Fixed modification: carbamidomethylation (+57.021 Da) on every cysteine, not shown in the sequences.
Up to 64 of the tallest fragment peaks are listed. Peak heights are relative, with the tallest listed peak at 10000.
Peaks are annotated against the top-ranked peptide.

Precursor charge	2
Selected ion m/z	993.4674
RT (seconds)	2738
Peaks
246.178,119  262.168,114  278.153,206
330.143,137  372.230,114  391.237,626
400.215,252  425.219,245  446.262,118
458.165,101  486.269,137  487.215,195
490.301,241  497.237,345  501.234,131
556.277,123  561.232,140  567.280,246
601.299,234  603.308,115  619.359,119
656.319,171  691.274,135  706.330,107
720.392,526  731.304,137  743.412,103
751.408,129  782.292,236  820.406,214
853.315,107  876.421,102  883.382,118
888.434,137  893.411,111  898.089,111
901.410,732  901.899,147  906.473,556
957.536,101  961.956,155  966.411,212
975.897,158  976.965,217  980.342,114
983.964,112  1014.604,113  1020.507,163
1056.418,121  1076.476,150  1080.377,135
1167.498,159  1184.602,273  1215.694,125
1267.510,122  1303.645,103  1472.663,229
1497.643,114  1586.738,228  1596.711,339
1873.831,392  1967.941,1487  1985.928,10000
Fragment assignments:
1985.928 → precursor
901.410 → y16++
391.237 → y3
906.473 → y7
720.392 → y6
497.237 → b6-NH3
400.215 → b5
490.301 → y4
601.299 → b7
1472.663 → y12
1586.738 → y13
966.411 → b10
278.153 → y2
1020.507 → y8
619.359 → y5
Assignment: IASGANSSDYNWTEVLMK
Reliability: 99%
Formula: C86H132N22O30S; Mass error: +0.1 ppm; Bonds covered: 11 of 17; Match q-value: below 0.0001; Precursor neutral mass: 1984.920 Da; Residues whose order the peaks leave open: I1-A2, S3-A5, S8-Y10, M17-K18

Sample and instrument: The origin of the sample is Flavobacterium johnsoniae. Protein digestion was performed with trypsin. What were the spectra measured on? timsTOF Pro.